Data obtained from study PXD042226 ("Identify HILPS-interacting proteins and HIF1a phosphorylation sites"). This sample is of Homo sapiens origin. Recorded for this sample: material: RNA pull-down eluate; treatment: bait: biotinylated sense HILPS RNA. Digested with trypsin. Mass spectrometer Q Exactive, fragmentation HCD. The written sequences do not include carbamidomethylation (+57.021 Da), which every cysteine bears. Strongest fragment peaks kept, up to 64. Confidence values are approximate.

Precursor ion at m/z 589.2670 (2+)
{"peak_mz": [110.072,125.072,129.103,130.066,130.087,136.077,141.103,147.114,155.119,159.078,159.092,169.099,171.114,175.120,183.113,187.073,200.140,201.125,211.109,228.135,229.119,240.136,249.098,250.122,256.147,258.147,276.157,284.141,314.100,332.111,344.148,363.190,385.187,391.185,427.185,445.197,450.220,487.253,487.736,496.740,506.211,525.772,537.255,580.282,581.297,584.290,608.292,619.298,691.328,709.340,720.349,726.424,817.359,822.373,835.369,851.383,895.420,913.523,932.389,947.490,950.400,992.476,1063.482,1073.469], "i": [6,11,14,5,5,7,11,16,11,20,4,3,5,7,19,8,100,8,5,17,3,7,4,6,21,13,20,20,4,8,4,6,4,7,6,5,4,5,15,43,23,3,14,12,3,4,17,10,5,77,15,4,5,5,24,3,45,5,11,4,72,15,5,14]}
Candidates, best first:
#1 NLDDTIDDEK (very high)
Modified residues: none; Molecular formula: C47H76N12O23; Monoisotopic mass: 1176.5146 Da; Precursor error: +4.1 ppm; Intensity explained: 43%; Cleavages seen: 9 of 9; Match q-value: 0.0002
Peak labels:
- 200.140: a2
- 950.400: y8
- 835.369: y7
- 506.211: y4
- 276.157: y2
- 228.135: b2
- 147.114: y1
- 720.349: y6
- 129.103: y1-18
- 258.147: y2-18
- 932.389: y8-18
- 619.298: y5
- 332.111: internal-DDT
- 391.185: y3
- 130.087: y1-17
- 211.109: b2-17
- 1063.482: y9
- 817.359: y7-18
- 445.197: internal-LDDT
- 314.100: internal-DDT-18
- 344.148: internal-LDD
Looks chimeric with: DAPWTASSSEK [z=2] - b2 187.073, y3 363.190, y4 450.220, y5 537.255, y6 608.292, y7 709.340, y8 895.420, y9 992.476